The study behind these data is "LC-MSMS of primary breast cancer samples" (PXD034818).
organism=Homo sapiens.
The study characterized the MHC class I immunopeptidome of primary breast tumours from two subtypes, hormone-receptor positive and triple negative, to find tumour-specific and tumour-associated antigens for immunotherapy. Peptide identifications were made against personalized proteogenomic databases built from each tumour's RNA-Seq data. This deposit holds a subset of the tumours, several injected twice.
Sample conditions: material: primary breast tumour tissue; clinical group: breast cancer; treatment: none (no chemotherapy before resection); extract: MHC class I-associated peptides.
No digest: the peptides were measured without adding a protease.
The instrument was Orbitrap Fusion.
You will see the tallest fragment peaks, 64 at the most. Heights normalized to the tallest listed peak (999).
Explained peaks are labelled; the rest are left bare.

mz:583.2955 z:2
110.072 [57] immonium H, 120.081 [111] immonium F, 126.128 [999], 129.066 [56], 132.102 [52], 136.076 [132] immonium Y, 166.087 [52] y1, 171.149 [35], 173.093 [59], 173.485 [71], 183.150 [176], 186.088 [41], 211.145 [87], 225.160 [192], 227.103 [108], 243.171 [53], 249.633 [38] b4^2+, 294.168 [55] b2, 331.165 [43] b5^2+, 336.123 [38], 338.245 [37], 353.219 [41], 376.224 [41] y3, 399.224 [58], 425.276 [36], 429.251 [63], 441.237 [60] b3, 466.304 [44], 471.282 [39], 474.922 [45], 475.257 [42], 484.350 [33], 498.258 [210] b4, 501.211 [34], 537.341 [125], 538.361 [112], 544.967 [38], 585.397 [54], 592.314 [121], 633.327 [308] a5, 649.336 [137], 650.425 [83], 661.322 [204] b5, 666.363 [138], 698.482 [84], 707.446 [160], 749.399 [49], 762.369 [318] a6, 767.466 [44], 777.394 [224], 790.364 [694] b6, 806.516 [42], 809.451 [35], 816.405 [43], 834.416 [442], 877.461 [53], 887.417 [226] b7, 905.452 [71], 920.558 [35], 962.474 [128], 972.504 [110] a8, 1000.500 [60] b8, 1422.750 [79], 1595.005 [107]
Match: RHFGYEPLF
How sure: near certain, 99%
Mods: none; Formula: C57H76N14O13; Monoisotopic mass: 1164.5716 Da; Bonds covered: 7 of 8; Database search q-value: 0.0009; Species: Homo sapiens; Precursor neutral mass: 1164.576 Da; Residues whose order the peaks leave open: R1-H2